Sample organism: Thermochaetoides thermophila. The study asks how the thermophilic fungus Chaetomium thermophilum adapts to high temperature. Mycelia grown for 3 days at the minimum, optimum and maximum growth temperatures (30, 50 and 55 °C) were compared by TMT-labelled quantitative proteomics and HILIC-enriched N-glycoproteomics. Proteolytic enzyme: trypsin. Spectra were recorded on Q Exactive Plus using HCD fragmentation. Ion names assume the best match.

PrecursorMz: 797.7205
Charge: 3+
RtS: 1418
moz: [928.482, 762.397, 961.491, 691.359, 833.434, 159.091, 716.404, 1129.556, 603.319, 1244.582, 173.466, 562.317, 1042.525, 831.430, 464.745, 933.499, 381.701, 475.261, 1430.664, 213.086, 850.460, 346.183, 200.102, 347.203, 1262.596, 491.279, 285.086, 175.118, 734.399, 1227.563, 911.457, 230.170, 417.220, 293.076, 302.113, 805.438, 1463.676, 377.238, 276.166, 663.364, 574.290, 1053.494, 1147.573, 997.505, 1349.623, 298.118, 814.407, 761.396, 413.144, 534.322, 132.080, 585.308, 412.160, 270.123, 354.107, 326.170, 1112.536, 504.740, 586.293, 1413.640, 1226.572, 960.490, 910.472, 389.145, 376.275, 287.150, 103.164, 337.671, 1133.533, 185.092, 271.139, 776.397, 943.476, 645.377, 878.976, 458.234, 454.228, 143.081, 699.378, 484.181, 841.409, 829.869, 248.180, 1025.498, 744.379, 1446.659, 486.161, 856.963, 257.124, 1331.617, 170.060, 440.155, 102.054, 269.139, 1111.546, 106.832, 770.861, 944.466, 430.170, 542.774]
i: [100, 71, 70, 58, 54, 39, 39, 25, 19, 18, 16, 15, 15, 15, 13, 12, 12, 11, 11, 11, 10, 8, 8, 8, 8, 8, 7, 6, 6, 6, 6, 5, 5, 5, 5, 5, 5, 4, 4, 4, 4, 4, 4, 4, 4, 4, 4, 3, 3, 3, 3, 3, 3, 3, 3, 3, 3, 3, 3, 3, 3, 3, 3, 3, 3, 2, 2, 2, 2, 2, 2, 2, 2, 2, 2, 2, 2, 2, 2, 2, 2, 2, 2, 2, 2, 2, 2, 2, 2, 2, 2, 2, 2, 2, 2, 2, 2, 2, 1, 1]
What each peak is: 102.05 = Imm-E; 143.08 = int AA; 159.09 = Imm-W; 175.12 = y1; 185.09 = int PD-28; 200.10 = int AQ; 213.09 = int PD; 230.17 = intact tag; 257.12 = int QQ; 271.14 = int AAQ; 276.17 = y2; 302.11 = int WD; 326.17 = int PDI; 347.20 = y3; 377.24 = b1; 389.15 = int WDS; 430.17 = int QWD; 454.23 = int PDIQ; 458.23 = y4-17; 464.75 = y8(2+); 475.26 = y4; 491.28 = b2; 534.32 = a3; 562.32 = b3; 585.31 = y5-18; 586.29 = y5-17; 603.32 = y5; 663.36 = a4; 691.36 = b4; 699.38 = y6-17; 716.40 = y6; 734.40 = a5; 744.38 = b5-18; 762.40 = b5; 770.86 = y13-18(2+); 805.44 = a6; 814.41 = y7-17; 831.43 = y7; 833.43 = b6; 910.47 = y8-18; 911.46 = y8-17; 928.48 = y8; 933.50 = a7; 943.48 = b7-18; 944.47 = b7-17; 961.49 = b7; 1025.50 = y9-17; 1042.53 = y9; 1111.55 = y10-18; 1112.54 = y10-17; 1129.56 = y10; 1147.57 = b8; 1226.57 = y11-18; 1227.56 = y11-17; 1244.58 = y11; 1262.60 = b9; 1331.62 = b10-18; 1349.62 = b10; 1413.64 = y12-17; 1430.66 = y12; 1463.68 = b11
Candidates: {"[+229.1629]-FNAEAAQWDSNPDIQQATR": "99%"}
Formula: C100[13C]4H156N29[15N]O35; Precursor mass error: -2.4 ppm; Cleavages seen: 18 of 18; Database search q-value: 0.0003; Protein match: S-adenosyl-L-methionine-dependent methyltransferase (CTHT_0037410, G0S7Y2); Protein positions: 9-27; Taxon: Chaetomium thermophilum; Precursor neutral mass: 2390.140 Da; Order not fixed by the main ion series: none